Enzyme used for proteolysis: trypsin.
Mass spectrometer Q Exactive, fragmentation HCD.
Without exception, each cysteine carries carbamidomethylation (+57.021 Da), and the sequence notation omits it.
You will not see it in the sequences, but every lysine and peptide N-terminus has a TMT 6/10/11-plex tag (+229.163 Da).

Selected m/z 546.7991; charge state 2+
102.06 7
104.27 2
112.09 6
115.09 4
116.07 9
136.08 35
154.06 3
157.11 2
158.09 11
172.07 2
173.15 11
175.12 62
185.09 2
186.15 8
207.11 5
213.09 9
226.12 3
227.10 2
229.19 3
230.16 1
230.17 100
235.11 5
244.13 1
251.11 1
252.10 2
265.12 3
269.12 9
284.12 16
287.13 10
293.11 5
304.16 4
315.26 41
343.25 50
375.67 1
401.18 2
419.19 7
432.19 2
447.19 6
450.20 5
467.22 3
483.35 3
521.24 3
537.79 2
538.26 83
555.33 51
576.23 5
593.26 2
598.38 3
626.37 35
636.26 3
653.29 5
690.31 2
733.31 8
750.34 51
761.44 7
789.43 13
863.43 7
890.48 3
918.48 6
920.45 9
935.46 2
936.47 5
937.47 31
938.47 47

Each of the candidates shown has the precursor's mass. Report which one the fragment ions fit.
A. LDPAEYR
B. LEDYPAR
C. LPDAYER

Candidate C, LPDAYER. Matched b and y ions stand at 9 for A, 5 for B and 12 for C.

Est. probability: 0.99
Interpreted peaks:
ion	m/z
y_1	175.12
y_2	304.16
y_3	467.22
y_4	538.26
y_5	653.29
y_6	750.34
y_6^2+	375.67
b_1	343.25
b_3	555.33
b_4	626.37
b_5	789.43
b_6	918.48
y_1-18	157.11
y_1-17	158.09
y_2-17	287.13
y_3-17	450.20
y_4-17	521.24
y_5-17	636.26
y_6-17	733.31
a_1	315.26
a_4	598.38
a_5	761.44
a_6	890.48
parent-18^2+	537.79
internal PD-28	185.09
internal AY-28	207.11
internal PD	213.09
internal AY	235.11
internal YE-28	265.12
internal PDA	284.12
internal YE	293.11
internal PDAY	447.19
internal PDAYE	576.23
immonium E	102.06
immonium R-17	112.09
immonium Y	136.08
tag ion	230.17